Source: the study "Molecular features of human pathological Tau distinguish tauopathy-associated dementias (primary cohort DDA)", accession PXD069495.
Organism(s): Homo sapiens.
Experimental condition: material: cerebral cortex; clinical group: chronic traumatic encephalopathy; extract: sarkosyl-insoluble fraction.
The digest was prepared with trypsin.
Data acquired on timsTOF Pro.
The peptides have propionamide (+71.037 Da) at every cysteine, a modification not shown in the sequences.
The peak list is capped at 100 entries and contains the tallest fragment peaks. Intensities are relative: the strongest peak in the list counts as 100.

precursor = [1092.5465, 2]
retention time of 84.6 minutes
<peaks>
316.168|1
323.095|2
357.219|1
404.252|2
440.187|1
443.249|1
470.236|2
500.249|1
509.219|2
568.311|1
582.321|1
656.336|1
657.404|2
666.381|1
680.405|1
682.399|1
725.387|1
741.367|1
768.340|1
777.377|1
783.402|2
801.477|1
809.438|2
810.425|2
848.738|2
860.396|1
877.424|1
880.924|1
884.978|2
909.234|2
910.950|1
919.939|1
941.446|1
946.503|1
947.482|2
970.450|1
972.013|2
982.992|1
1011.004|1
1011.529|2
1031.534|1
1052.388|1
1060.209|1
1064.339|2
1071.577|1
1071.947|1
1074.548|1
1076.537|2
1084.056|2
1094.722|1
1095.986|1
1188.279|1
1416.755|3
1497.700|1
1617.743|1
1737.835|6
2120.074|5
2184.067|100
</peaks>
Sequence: YGIICM(+15.99)EDLIHEIYTVGK (strong)
Chemical formula: C98H154N22O30S2 | Theoretical neutral mass: 2183.0643 Da | Precursor mass error: +6.5 ppm | Bond coverage: 9 of 17 | Protein: Large ribosomal subunit protein uL30 (RPL7, P18124) | Location: 182-199
Labelled peaks:
316.168 b3-H2O
404.252 y4
680.405 y6
768.340 b6
809.438 y7
860.396 y14-H2O^2
941.446 b15^2
946.503 y8
1011.004 y17^2
1416.755 y12
1617.743 b13
1737.835 y14
2184.067 prec